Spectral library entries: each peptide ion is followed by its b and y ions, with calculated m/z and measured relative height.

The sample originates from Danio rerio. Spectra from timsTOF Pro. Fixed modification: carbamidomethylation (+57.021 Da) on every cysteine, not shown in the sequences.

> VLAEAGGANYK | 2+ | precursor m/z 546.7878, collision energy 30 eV
213.16 468 b2, 284.20 1000 b3, 310.18 293 y2, 413.24 83 b4, 424.22 917 y3, 495.26 83 y4, 541.30 339 b6, 552.28 239 y5,
598.32 395 b7, 609.30 716 y6, 680.34 651 y7, 809.38 449 y8, 880.42 321 y9, 993.50 248 y10

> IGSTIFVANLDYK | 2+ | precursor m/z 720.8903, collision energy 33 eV
310.18 308 y2, 359.19 385 b4, 425.20 453 y3, 472.28 111 b5, 538.29 547 y4, 619.34 308 b6, 652.33 376 y5, 718.41 197 b7,
723.37 1000 y6, 822.44 590 y7, 969.50 342 y8, 1082.59 171 y9, 1270.67 359 y11

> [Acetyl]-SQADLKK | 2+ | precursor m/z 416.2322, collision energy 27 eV
258.11 247 b2, 329.15 105 b3, 388.29 438 y3, 444.17 201 b4, 503.32 489 y4, 557.26 178 b5, 574.36 1000 y5, 685.35 169 b6,
702.41 375 y6

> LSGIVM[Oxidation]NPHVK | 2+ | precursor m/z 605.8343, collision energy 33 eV
201.12 196 b2, 246.18 184 y2, 258.14 212 b3, 371.23 252 b4, 383.24 356 y3, 470.30 108 b5, 480.29 852 y4, 594.34 592 y5,
617.33 168 b6, 731.38 36 b7, 741.37 1000 y6, 828.43 80 b8, 840.44 732 y7, 953.52 36 y8, 965.49 44 b9, 1010.55 212 y9,
1064.56 56 b10, 1097.58 196 y10

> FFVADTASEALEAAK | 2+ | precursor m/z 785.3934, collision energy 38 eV
295.14 936 b2, 394.21 333 b3, 418.23 796 y4, 531.31 505 y5, 580.28 527 b5, 602.35 495 y6, 731.39 452 y7, 818.43 893 y8,
889.46 247 y9, 990.51 548 y10, 1105.54 1000 y11, 1176.57 720 y12, 1275.64 645 y13

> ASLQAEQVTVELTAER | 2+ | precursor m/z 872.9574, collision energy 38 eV
272.16 270 b3, 304.16 400 y2, 375.20 539 y3, 400.22 809 b4, 471.26 1000 b5, 476.25 409 y4, 589.33 513 y5, 600.30 626 b6,
718.37 974 y6, 728.36 270 b7, 817.44 478 y7, 827.43 191 b8, 918.49 530 y8, 928.47 87 b9, 1017.56 461 y9, 1027.54 78 b10,
1145.62 530 y10, 1156.58 183 b11, 1274.66 104 y11, 1345.70 78 y12, 1370.72 104 b13